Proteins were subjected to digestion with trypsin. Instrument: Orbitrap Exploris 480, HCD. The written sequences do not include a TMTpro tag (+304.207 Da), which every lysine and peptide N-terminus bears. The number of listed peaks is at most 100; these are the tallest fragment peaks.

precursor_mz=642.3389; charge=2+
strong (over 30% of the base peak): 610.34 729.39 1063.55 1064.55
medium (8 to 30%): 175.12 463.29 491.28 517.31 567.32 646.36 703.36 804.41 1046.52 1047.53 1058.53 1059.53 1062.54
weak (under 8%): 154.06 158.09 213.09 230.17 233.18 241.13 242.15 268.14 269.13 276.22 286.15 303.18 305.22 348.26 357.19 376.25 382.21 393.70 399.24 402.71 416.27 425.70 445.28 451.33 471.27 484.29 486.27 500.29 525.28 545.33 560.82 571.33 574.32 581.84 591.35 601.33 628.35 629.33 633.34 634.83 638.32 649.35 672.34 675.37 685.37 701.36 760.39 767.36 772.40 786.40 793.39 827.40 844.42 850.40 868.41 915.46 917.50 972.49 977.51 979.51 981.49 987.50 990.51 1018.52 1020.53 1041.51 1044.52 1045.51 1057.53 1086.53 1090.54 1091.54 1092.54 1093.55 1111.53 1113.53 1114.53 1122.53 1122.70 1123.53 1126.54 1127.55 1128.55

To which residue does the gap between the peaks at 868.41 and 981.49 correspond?
The step is 113.08; leucine or isoleucine (L/I) has residue mass 113.08 and matches it.

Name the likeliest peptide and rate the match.
ADM[+15.9949]ETLQR (0.99)

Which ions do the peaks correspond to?
  175.12 y1
  303.18 y2
  416.27 y3
  517.31 y4
  646.36 y5
  793.39 y6
  376.25 b1
  491.28 b2
  638.32 b3
  767.36 b4
  868.41 b5
  981.49 b6
  158.09 y1-NH3
  286.15 y2-NH3
  399.24 y3-NH3
  500.29 y4-NH3
  628.35 y5-H2O
  629.33 y5-NH3
  729.39 y6-CH4SO
  844.42 y7-CH4SO
  574.32 b3-CH4SO
  703.36 b4-CH4SO
  804.41 b5-CH4SO
  850.40 b5-H2O
  917.50 b6-CH4SO
  1091.54 b7-H2O
  348.26 a1
  463.29 a2
  610.34 p-CH4SO++
  633.34 p-H2O++
  305.22 cleaved tag
  1092.54 b7-H2O isotope
  1093.55 b7-H2O 2nd isotope

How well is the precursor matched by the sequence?
From the calculated m/z, 642.3329, an error of +9.4 ppm follows.

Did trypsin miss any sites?
Missed cleavages: none.

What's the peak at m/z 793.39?
The ion at m/z 793.39 is y6, corresponding to the last 6 residues (METLQR), charge 1+.